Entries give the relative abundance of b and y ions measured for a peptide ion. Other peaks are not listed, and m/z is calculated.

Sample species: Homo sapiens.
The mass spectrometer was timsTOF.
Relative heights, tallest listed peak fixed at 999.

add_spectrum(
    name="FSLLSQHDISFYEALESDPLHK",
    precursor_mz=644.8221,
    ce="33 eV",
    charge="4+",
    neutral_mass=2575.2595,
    peakList=[(284.172, 733, "y2"), (397.256, 281, "y3"), (413.209, 651, "y7^2"), (461.276, 474, "b4"), (469.751, 644, "y8^2"), (494.309, 999, "y4"), (609.336, 503, "y5"), (696.367, 266, "y6"), (768.372, 355, "y13^2"), (784.375, 740, "b13^2"), (825.410, 681, "y7"), (938.494, 621, "y8"), (1009.531, 592, "y9"), (1041.536, 311, "b9"), (1115.045, 511, "y19^2"), (1128.568, 599, "b10"), (1138.574, 326, "y10"), (1638.780, 355, "b14")]
)

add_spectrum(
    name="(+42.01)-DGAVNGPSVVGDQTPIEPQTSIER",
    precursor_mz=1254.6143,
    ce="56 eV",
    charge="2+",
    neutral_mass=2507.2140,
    peakList=[(417.246, 378, "y3"), (499.215, 312, "b5"), (504.278, 436, "y4"), (556.236, 144, "b6"), (605.325, 263, "y5"), (740.321, 469, "b8"), (830.437, 535, "y7"), (839.389, 390, "b9"), (938.458, 999, "b10"), (959.479, 206, "y8"), (1072.563, 271, "y9"), (1110.506, 210, "b12"), (1169.616, 206, "y10"), (1339.612, 255, "b14"), (1570.771, 37, "y14")]
)

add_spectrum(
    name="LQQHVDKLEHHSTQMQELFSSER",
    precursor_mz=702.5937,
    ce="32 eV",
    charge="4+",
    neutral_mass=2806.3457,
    peakList=[(242.150, 241, "b2"), (391.194, 559, "y3"), (478.226, 999, "y4"), (498.243, 391, "y8^2"), (507.267, 355, "b4"), (563.763, 367, "y9^2"), (606.336, 559, "b5"), (625.294, 849, "y5"), (683.355, 361, "b11^2"), (721.363, 397, "b6"), (738.378, 289, "y6"), (777.395, 541, "b13^2"), (841.424, 421, "b14^2"), (849.458, 427, "b7"), (867.421, 361, "y7"), (906.944, 361, "b15^2"), (970.973, 559, "b16^2"), (979.955, 156, "y16^2"), (995.479, 144, "y8"), (1035.495, 554, "b17^2")]
)

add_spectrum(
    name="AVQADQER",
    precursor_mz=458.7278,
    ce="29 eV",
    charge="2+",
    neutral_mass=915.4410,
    peakList=[(304.162, 501, "y2"), (432.220, 286, "y3"), (547.247, 371, "y4"), (618.284, 583, "y5"), (746.343, 999, "y6")]
)

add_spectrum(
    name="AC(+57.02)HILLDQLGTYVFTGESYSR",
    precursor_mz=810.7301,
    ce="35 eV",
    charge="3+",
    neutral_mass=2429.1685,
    peakList=[(425.214, 520, "y3"), (473.717, 999, "y8^2"), (482.218, 203, "b4"), (512.246, 634, "y4"), (595.302, 325, "b5"), (611.816, 853, "b11^2"), (693.348, 593, "b12^2"), (698.310, 333, "y6"), (742.882, 146, "b13^2"), (799.358, 455, "y7"), (823.413, 414, "b7"), (946.427, 739, "y8"), (951.472, 601, "b8"), (959.972, 422, "b17^2"), (1045.495, 171, "y9"), (1208.558, 309, "y10"), (1222.625, 463, "b11"), (1484.757, 154, "b13")]
)

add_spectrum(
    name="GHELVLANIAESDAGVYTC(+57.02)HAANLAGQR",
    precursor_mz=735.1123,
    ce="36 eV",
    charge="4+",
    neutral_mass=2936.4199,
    peakList=[(303.178, 371, "y2"), (324.130, 338, "b3"), (431.236, 81, "y4"), (437.214, 324, "b4"), (474.269, 992, "b9^2"), (536.283, 648, "b5"), (549.267, 432, "y10^2"), (599.791, 520, "y11^2"), (649.367, 324, "b6"), (658.363, 628, "y6"), (681.323, 567, "y12^2"), (720.404, 675, "b7"), (729.400, 61, "y7"), (730.857, 911, "y13^2"), (759.368, 729, "y14^2"), (794.886, 283, "y15^2"), (800.437, 203, "y8"), (834.447, 999, "b8"), (852.400, 904, "y16^2"), (895.916, 661, "y17^2"), (937.496, 999, "y9"), (947.531, 371, "b9"), (960.437, 439, "y18^2"), (995.955, 479, "y19^2"), (1018.568, 297, "b10"), (1097.527, 304, "y10"), (1198.575, 283, "y11"), (1517.728, 236, "y14")]
)

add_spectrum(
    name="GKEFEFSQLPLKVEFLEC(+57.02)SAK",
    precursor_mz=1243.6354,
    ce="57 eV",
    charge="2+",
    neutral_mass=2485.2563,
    peakList=[(591.277, 999, "b5"), (594.255, 823, "y5"), (707.339, 688, "y6"), (738.346, 122, "b6"), (854.408, 432, "y7"), (953.436, 270, "b8"), (983.450, 257, "y8"), (1066.520, 459, "b9")]
)